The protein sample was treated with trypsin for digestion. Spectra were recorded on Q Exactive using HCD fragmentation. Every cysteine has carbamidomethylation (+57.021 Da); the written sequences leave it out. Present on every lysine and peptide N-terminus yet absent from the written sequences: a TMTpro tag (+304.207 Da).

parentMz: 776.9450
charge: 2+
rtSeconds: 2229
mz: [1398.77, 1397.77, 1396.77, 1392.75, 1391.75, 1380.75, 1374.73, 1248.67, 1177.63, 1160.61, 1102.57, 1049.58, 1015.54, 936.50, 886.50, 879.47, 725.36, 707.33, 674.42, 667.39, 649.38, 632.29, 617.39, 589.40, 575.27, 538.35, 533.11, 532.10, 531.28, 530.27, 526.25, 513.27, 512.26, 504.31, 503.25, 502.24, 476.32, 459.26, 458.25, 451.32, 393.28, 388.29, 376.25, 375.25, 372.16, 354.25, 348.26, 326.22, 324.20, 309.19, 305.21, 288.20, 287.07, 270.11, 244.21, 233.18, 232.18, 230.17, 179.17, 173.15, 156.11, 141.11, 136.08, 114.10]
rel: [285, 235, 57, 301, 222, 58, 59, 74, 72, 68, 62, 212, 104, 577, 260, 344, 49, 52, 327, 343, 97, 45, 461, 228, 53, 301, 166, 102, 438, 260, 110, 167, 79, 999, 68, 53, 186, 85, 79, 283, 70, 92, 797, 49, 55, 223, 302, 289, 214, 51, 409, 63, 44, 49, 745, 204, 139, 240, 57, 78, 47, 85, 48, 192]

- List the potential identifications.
  AQLGPDESK
ID confidence: 99%
Next best: none

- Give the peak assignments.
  {"270.11": "internal GPD", "305.21": "cleaved tag", "348.26": "a1+", "376.25": "b1+", "451.32": "y1+", "476.32": "a2+", "504.31": "b2+", "538.35": "y2+", "589.40": "a3+", "617.39": "b3+", "649.38": "y3-H2O+", "667.39": "y3+", "674.42": "b4+", "879.47": "y5+", "886.50": "b6+", "936.50": "y6+", "1015.54": "b7+", "1049.58": "y7+", "1102.57": "b8+", "1160.61": "y8-NH3+", "1177.63": "y8+"}

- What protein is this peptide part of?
  Histidine--tRNA ligase, cytoplasmic (HARS1, P12081), residues 43 to 51.

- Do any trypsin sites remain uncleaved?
  The peptide contains none.